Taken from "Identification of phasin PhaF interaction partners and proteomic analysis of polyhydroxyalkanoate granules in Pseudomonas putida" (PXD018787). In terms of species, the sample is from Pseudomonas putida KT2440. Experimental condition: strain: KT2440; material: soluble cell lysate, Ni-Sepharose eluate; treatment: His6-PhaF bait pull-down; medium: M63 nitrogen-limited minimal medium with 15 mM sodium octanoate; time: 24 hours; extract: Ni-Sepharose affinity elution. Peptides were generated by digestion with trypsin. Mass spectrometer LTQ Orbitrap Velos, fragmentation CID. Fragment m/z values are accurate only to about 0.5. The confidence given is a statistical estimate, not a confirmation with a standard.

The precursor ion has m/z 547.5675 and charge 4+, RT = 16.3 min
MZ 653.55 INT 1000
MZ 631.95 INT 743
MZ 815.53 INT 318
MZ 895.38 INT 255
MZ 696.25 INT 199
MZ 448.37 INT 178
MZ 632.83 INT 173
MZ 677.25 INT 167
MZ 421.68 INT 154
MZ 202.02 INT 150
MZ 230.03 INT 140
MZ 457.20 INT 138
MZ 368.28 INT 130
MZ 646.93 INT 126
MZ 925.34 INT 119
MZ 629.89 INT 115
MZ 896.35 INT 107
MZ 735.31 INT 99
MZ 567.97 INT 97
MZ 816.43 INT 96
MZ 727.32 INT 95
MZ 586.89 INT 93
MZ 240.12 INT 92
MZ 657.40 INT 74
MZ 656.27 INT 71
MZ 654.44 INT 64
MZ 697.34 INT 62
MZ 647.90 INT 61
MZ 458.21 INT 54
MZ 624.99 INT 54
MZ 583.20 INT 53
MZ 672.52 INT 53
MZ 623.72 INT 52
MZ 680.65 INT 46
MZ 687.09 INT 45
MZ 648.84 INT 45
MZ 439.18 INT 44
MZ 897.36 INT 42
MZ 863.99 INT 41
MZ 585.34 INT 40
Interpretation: (+57.02)-TAAEKPAAKPAAKPAAAKPAAAK (low, 45%); TAAE(+57.02)KPAAKPAAKPAAAKPAAAK (very low, 15%); TAAEK(+57.02)PAAKPAAKPAAAKPAAAK (very low, 10%)
Peaks accounted for, taking the likeliest candidate: y5 (457.20) | y6 (585.34) | y7 (656.27) | y8 (727.32) | y10 (895.38) | y10 2+ (448.37) | y14 2+ (631.95) | y14 3+ (421.68) | y15 2+ (696.25) | y18 2+ (815.53) | y19 3+ (586.89) | y20 3+ (629.89) | y21 3+ (653.55) | y22 3+ (677.25) | b2 (230.03) | b9 (925.34) | b13 2+ (646.93) | y5-H2O (439.18) | a2 (202.02) | y5 M+1 (458.21) | y10 M+1 (896.35)